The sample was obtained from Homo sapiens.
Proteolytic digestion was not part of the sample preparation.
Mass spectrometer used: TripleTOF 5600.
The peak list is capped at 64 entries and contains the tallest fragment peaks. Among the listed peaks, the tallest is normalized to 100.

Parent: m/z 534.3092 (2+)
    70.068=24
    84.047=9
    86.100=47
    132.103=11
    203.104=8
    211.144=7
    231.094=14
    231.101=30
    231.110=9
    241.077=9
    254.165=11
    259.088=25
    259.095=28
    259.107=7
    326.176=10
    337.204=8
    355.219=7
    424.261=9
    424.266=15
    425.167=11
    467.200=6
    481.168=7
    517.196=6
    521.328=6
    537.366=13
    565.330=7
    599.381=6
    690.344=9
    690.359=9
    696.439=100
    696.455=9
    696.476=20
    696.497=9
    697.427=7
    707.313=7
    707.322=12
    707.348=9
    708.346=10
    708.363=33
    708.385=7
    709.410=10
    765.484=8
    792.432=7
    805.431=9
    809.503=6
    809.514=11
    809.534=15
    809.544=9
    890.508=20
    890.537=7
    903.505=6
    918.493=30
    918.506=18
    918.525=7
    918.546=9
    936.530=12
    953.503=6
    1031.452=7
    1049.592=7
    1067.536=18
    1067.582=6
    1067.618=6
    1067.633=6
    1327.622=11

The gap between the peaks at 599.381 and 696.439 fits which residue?
The residue mass of proline (P) is 97.053, which matches the gap of 97.058.

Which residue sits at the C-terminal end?
L/I, that is, leucine or isoleucine.

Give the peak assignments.
y1+ +L 132.10 | y5+ 599.38 | y6+ +P 696.44 | y7+ +L 809.53 | b2+ +EE 259.10 | b8+ 936.53 | b6-H2O+ 708.36 | b7-H2O+ 805.43 | b8-H2O+ 918.51 | a2+ 231.10 | precursor+ 1067.62 | imm. P 70.07 | imm. L/I 86.10

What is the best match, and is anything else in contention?
1. EELPRTPLL, near certain

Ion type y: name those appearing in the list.
y1, y5, y6 and y7.